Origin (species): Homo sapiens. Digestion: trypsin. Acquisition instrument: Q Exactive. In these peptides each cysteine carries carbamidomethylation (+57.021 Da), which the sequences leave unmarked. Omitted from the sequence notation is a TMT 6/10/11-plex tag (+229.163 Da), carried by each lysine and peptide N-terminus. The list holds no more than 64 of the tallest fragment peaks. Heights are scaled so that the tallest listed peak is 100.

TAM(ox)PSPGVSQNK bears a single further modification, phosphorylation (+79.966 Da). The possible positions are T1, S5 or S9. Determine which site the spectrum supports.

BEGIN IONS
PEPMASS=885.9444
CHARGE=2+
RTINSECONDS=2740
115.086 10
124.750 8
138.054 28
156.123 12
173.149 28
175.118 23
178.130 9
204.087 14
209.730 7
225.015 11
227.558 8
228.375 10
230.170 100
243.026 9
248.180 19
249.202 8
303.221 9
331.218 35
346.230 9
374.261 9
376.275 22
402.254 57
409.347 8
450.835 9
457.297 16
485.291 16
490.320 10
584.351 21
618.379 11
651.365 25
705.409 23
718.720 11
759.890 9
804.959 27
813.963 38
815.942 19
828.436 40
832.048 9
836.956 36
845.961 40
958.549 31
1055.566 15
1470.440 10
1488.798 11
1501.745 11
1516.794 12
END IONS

Fits S5, not T1: b1 at 331.218 and b2 at 402.254. Compatible with y4 at 705.409 and y7 at 958.549: S5. Not compatible: S9. The modified residue is S5: TAM(ox)PS(ph)PGVSQNK.

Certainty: almost certain, 99%
Ions assigned:
tag ion 230.170
a1 303.221
b1 331.218
a2 374.261
y1 376.275
b2 402.254
b3-CH4SO 485.291
y2 490.320
y3 618.379
y4 705.409
prec-H3PO4++ 836.956
y7 958.549